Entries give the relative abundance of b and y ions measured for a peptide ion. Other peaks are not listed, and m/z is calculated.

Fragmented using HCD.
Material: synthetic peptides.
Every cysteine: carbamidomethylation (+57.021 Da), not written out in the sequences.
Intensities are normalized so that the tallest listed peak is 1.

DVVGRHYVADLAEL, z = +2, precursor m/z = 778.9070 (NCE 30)
  132.102,0.01 [y1]
  215.103,0.04 [b2]
  261.145,0.03 [y2]
  314.171,0.04 [b3]
  332.182,0.02 [y3]
  371.193,0.03 [b4]
  414.212,0.06 [b7 2+]
  445.266,0.01 [y4]
  463.746,0.09 [b8 2+]
  499.264,0.08 [b9 2+]
  527.294,0.02 [b5]
  556.778,1.00 [b10 2+]
  613.320,0.39 [b11 2+]
  648.838,0.28 [b12 2+]
  664.353,0.04 [b6]
  713.360,0.20 [b13 2+]
  827.416,0.04 [b7]
  926.484,0.08 [b8]
  997.521,0.05 [b9]
  1112.548,0.13 [b10]
  1225.632,0.03 [b11]
  1243.643,0.01 [y11]
  1296.670,0.06 [b12]

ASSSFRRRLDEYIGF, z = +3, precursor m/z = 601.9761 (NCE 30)
  166.086,1.00 [y1]
  223.108,0.85 [y2]
  588.815,0.77 [b10 2+]
  653.337,0.15 [b11 2+]
  734.868,0.77 [b12 2+]
  791.410,0.54 [b13 2+]
  792.411,0.23 [b7]
  819.921,0.85 [b14 2+]

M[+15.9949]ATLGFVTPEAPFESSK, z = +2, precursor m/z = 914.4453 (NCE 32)
  147.113,0.05 [y1]
  219.080,0.80 [b2]
  320.127,0.36 [b3]
  321.177,0.15 [y3]
  450.219,0.08 [y4]
  490.233,0.05 [b5]
  496.240,0.06 [y9 2+]
  694.341,1.00 [y6]
  765.378,0.40 [y7]
  894.420,0.05 [y8]
  991.473,0.94 [y9]
  1092.521,0.57 [y10]
  1191.589,0.21 [y11]
  1338.658,0.11 [y12]
  1395.679,0.29 [y13]
  1508.763,0.06 [y14]

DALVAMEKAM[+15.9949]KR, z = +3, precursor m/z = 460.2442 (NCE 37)
  175.119,1.00 [y1]
  187.071,0.55 [b2]
  300.155,0.28 [b3]
  303.214,0.10 [y2]
  325.194,0.12 [y5 2+]
  389.716,0.13 [y6 2+]
  399.224,0.03 [b4]
  450.249,0.12 [y3]
  455.236,0.43 [y7 2+]
  490.754,0.59 [y8 2+]
  521.286,0.30 [y4]
  540.289,0.30 [y9 2+]
  596.831,0.07 [y10 2+]
  649.381,0.30 [y5]
  778.424,0.31 [y6]
  909.464,0.07 [y7]
  980.502,0.11 [y8]

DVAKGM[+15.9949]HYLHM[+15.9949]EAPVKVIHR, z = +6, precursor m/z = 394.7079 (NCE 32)
  156.593,0.05 [y2 2+]
  175.119,0.50 [y1]
  213.135,0.09 [y3 2+]
  215.103,0.12 [b2]
  262.669,0.14 [y4 2+]
  283.520,0.09 [y7 3+]
  312.178,0.56 [y2]
  326.716,0.24 [y5 2+]
  376.250,0.07 [y6 2+]
  378.179,0.03 [b7 2+]
  390.190,0.03 [b10 3+]
  424.777,0.36 [y7 2+]
  425.262,1.00 [y3]
  439.202,0.03 [b11 3+]
  444.912,0.03 [y11 3+]
  460.295,0.14 [y8 2+]
  482.216,0.03 [b12 3+]
  524.330,0.69 [y4]
  524.817,0.03 [y9 2+]
  536.961,0.01 [y13 3+]
  582.647,0.01 [y14 3+]
  584.782,0.05 [b10 2+]
  598.334,0.02 [y10 2+]
  618.292,0.03 [b6]
  652.425,0.30 [y5]
  666.864,0.02 [y11 2+]
  751.494,0.08 [y6]
  755.350,0.01 [b7]
  848.547,0.06 [y7]

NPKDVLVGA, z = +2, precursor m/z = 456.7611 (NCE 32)
  147.076,1.00 [y2]
  212.103,0.03 [b2]
  246.145,0.13 [y3]
  334.192,0.02 [b6 2+]
  340.198,0.05 [b3]
  399.740,0.01 [y8 2+]
  455.225,0.13 [b4]
  554.293,0.40 [b5]
  667.377,0.86 [b6]
  766.446,0.19 [b7]
  823.467,0.03 [b8]